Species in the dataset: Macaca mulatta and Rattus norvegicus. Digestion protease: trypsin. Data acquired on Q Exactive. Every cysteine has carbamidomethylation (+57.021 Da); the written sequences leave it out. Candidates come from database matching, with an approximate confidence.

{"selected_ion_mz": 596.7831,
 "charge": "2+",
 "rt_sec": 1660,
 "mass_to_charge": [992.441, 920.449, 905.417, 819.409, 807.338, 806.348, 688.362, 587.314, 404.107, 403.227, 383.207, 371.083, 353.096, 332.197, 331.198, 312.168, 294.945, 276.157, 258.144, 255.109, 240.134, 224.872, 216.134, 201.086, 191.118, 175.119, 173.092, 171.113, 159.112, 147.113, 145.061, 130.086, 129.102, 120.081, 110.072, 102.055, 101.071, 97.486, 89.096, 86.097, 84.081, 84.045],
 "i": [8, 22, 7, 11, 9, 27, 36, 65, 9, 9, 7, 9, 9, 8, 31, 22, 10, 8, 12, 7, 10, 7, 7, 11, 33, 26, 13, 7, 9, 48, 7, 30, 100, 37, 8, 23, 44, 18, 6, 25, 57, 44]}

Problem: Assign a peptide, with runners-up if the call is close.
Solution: GSQTMTPSGAQK, 99%

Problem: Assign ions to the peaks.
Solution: 84.045 Q-NH3 immonium; 84.081 K-NH3 immonium; 101.071 Q immonium; 129.102 y1-H2O; 130.086 y1-NH3; 145.061 b2; 147.113 y1; 255.109 b3-H2O; 258.144 y2-NH3; 403.227 y4; 587.314 y6; 688.362 y7; 819.409 y8; 920.449 y9

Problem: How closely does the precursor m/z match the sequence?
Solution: The theoretical value, m/z 596.7850, yields a relative error of -3.1 ppm.

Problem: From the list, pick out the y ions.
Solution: y1, y4, y6, y7, y8 and y9.

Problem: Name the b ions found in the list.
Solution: b2.